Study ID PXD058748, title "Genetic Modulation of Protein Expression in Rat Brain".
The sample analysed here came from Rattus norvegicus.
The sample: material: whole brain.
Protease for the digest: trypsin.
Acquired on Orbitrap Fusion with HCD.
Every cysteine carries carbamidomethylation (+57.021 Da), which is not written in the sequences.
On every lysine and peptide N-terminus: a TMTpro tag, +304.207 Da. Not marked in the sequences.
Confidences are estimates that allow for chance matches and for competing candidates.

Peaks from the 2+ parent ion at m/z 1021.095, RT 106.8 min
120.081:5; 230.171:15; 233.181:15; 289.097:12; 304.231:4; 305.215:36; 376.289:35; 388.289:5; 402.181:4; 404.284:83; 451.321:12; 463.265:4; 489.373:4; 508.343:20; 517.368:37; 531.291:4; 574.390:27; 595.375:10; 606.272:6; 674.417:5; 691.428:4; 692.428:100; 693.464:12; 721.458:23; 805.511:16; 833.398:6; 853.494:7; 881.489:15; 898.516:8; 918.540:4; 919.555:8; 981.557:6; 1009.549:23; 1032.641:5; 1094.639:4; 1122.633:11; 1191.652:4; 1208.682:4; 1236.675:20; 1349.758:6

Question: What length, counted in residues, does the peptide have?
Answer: A total of 13 residues.

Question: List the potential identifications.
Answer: VLGFCQLNLPSGK 99%

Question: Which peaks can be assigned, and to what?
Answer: 451.321 y1 | 508.343 y2 | 595.375 y3 | 692.428 y4 | 805.511 y5 | 919.555 y6 | 1032.641 y7 | 404.284 b1 | 517.368 b2 | 574.390 b3 | 721.458 b4 | 881.489 b5 | 1009.549 b6 | 1122.633 b7 | 1236.675 b8 | 1349.758 b9 | 674.417 y4-H2O | 376.289 a1 | 489.373 a2 | 693.464 a4 | 853.494 a5 | 981.557 a6 | 1094.639 a7 | 1208.682 a8 | 289.097 int(CQ) | 402.181 int(CQL) | 120.081 immonium F | 305.215 cleaved tag

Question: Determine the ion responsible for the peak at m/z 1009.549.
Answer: The signal at m/z 1009.549 is annotated b6: the first 6 residues (VLGFCQ), charge 1+.

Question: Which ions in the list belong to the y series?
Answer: y1, y2, y3, y4, y5, y6 and y7.

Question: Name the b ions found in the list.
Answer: b1, b2, b3, b4, b5, b6, b7, b8 and b9.